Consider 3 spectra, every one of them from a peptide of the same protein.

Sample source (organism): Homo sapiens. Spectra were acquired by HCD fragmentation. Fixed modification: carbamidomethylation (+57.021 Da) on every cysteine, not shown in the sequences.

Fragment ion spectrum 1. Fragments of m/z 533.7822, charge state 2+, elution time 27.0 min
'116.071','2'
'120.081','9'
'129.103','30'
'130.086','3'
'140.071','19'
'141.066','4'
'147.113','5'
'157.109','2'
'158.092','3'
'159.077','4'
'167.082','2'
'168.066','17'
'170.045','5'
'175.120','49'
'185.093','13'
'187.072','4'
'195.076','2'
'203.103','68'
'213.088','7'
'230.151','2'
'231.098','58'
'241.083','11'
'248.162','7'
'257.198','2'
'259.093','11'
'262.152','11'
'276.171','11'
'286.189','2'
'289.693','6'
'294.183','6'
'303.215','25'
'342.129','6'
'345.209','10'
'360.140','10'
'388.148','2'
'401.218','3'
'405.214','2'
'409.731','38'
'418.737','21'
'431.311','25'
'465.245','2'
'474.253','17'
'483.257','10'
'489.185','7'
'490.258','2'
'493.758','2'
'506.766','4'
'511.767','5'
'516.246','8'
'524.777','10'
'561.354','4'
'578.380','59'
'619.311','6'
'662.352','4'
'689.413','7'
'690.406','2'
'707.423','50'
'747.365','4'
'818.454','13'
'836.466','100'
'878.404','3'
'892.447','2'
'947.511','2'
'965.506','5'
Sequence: TEEEFKKR
Certainty: secure, 99%
Could also be: n/a
Fragment annotation: [(836.466, "y6"), (203.103, "a2"), (578.380, "y4"), (231.098, "b2"), (707.423, "y5"), (175.120, "y1"), (409.731, "y6-H2O++"), (303.215, "y2"), (431.311, "y3"), (418.737, "y6++"), (474.253, "y7-H2O++"), (818.454, "y6-H2O"), (276.171, "internal-FK"), (241.083, "internal-EE-H2O"), (259.093, "internal-EE"), (483.257, "y7++"), (360.140, "b3"), (524.777, "precursor-H2O++"), (345.209, "y5-H2O++"), (120.081, "imm(F)"), (213.088, "b2-H2O"), (689.413, "y5-H2O"), (489.185, "b4"), (289.693, "y4++"), (342.129, "b3-H2O"), (965.506, "y7"), (561.354, "y4-NH3"), (158.092, "y1-NH3"), (892.447, "b7"), (405.214, "internal-EFK"), (257.198, "internal-KK"), (157.109, "y1-H2O"), (286.189, "y2-NH3")]

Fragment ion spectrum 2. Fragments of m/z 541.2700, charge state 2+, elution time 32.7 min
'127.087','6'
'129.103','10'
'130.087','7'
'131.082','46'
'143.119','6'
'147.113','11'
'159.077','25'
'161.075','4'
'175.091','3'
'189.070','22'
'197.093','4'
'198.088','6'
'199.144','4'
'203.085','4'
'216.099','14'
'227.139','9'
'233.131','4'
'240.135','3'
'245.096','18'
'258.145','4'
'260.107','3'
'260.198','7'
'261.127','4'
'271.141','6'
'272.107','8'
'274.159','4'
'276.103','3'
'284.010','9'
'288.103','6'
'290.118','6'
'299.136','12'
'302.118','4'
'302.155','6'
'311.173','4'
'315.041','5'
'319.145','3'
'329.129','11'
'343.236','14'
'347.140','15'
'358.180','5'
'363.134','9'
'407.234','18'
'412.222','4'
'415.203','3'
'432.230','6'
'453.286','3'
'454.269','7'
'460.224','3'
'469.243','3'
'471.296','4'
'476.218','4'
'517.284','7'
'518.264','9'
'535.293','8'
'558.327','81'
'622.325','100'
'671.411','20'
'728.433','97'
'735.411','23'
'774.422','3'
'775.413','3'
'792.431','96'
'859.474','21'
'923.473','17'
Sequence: SAMGISQM[+15.9949]LK
Certainty: probable, 90%
Could also be: n/a
Fragment annotation: [(622.325, "y5"), (728.433, "y7-CH4SO"), (792.431, "y7"), (558.327, "y5-CH4SO"), (131.082, "a2"), (159.077, "b2"), (735.411, "y6"), (189.070, "internal-MG"), (859.474, "y8-CH4SO"), (671.411, "y6-CH4SO"), (407.234, "y3"), (923.473, "y8"), (347.140, "b4"), (343.236, "y3-CH4SO"), (216.099, "internal-SQ"), (329.129, "b4-H2O"), (147.113, "y1"), (129.103, "y1-H2O"), (363.134, "internal-SQM[+15.9949]"), (518.264, "y4-NH3"), (272.107, "b3-H2O"), (535.293, "y4"), (130.087, "y1-NH3"), (517.284, "y4-H2O"), (260.198, "y2"), (432.230, "a5"), (290.118, "b3"), (198.088, "internal-SQ-H2O"), (302.155, "internal-MGI"), (203.085, "internal-AM"), (476.218, "internal-ISQM[+15.9949]"), (471.296, "y4-CH4SO"), (258.145, "internal-GIS"), (233.131, "internal-M[+15.9949]L-CO"), (261.127, "internal-M[+15.9949]L"), (161.075, "internal-MG-CO"), (240.135, "internal-GIS-H2O"), (175.091, "internal-AM-CO"), (460.224, "b5"), (774.422, "y7-H2O"), (276.103, "internal-QM[+15.9949]"), (319.145, "a4"), (260.107, "internal-AMG")]

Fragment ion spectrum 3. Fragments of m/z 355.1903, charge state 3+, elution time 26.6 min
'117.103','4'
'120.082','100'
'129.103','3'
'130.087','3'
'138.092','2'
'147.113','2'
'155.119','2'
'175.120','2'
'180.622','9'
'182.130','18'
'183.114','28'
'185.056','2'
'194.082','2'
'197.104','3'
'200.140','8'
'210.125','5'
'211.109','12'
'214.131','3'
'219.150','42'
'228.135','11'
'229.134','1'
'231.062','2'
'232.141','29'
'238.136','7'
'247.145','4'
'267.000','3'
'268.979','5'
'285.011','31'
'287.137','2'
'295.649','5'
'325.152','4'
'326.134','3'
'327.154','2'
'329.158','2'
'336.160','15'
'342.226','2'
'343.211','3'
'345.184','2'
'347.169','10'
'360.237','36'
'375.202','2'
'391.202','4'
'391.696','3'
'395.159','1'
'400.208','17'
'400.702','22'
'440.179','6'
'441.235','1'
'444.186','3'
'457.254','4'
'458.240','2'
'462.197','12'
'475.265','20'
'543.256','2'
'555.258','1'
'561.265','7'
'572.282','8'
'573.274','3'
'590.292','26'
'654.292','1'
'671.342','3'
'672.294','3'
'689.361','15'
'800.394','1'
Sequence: FVQVDDGRK
Certainty: secure, 99%
Could also be: n/a
Fragment annotation: [(120.082, "imm(F)"), (219.150, "a2"), (360.237, "y3"), (590.292, "y5"), (400.702, "y7-NH3++"), (475.265, "y4"), (400.208, "y7-H2O++"), (689.361, "y6"), (228.135, "internal-VQ"), (180.622, "y3++"), (200.140, "internal-VQ-CO"), (238.136, "y4++"), (295.649, "y5++"), (247.145, "b2"), (457.254, "y4-H2O"), (129.103, "y1-H2O"), (444.186, "internal-DDGR"), (214.131, "internal-GR"), (130.087, "y1-NH3"), (343.211, "y3-NH3"), (329.158, "internal-DGR"), (147.113, "y1"), (231.062, "internal-DD"), (345.184, "y6++"), (342.226, "y3-H2O"), (375.202, "b3"), (287.137, "y5-NH3++"), (458.240, "y4-NH3"), (800.394, "y7-NH3"), (229.134, "b2-H2O")]

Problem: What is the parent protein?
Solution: Arginine--tRNA ligase, cytoplasmic (RARS1, P54136).

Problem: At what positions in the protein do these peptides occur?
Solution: SAMGISQMLK (117-126), TEEEFKKR (282-289), FVQVDDGRK (354-362).

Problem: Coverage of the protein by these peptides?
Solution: They cover 27 of 660 residues (4%).